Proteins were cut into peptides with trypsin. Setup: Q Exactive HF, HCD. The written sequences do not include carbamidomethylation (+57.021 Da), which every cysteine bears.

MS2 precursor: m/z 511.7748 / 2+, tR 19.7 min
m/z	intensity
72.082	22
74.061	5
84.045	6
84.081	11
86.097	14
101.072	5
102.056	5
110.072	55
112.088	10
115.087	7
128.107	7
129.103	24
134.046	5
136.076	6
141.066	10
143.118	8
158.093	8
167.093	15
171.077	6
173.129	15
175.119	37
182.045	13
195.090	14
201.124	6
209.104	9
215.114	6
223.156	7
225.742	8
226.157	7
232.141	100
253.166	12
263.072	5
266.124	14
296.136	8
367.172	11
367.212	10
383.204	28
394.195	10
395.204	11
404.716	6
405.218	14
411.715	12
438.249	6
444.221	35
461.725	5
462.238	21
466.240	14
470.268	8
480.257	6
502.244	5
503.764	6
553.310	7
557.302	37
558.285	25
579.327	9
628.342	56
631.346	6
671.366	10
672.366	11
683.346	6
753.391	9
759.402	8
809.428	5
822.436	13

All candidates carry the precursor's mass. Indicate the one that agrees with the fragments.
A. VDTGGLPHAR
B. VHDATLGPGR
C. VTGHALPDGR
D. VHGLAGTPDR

Answer: C, VTGHALPDGR.

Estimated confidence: 99%
Assigned peaks: 232.141 = y2; 628.342 = y6; 110.072 = imm H; 175.119 = y1; 557.302 = y5; 444.221 = y4; 383.204 = y7++; 72.082 = imm V; 462.238 = y9++; 173.129 = a2; 167.093 = internal GH-CO; 266.124 = internal GHA; 86.097 = imm L/I; 466.240 = b5; 195.090 = internal GH; 411.715 = y8++; 367.172 = internal TGHA; 395.204 = b4; 112.088 = imm R-NH3; 367.212 = a4; 209.104 = internal HA; 579.327 = b6; 296.136 = internal TGH; 158.093 = y1-NH3; 438.249 = a5; 201.124 = b2; 215.114 = y2-NH3; 74.061 = imm T